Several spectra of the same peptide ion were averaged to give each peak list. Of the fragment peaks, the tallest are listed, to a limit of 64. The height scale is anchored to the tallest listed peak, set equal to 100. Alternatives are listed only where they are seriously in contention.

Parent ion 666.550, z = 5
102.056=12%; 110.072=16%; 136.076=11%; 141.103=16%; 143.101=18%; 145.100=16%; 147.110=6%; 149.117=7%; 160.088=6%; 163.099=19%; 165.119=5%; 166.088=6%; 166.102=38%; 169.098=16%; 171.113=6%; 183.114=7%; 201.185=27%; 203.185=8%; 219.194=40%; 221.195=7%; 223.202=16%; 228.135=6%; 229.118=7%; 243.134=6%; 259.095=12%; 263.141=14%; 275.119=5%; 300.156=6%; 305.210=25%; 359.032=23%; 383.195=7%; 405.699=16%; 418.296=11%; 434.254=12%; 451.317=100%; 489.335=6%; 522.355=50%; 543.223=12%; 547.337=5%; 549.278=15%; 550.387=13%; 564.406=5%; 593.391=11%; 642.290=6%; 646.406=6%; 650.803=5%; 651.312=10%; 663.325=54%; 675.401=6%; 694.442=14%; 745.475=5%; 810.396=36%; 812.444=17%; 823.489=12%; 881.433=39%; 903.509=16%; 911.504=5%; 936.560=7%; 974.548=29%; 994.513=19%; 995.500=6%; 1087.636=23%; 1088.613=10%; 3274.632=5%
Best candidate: (+304.21)-EN(+0.98)NFALPAVN(+0.98)C(+57.02)VGTDSINAVLETAAK(+304.21), probability 45% or (+304.21)-EN(+0.98)NFALPAVNC(+57.02)VGTDSIN(+0.98)AVLETAAK(+304.21), probability 40%
The doubt is over which residue is modified.
Organism: Escherichia coli
Marked peaks (first sequence): 102.056 imm E; 305.210 intact tag; 383.195 internal PAVN(+0.98); 434.254 b(1); 451.317 y(1); 522.355 y(2); 543.223 internal PAVN(+0.98)C(+57.02); 549.278 b(2); 593.391 y(3); 642.290 internal PAVN(+0.98)C(+57.02)V; 663.325 b(3); 694.442 y(4); 810.396 b(4); 823.489 y(5); 881.433 b(5); 936.560 y(6); 994.513 b(6); 995.500 b(6) iso1

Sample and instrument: The sample analysed here came from Escherichia coli. Tandem mass spectra were obtained by HCD.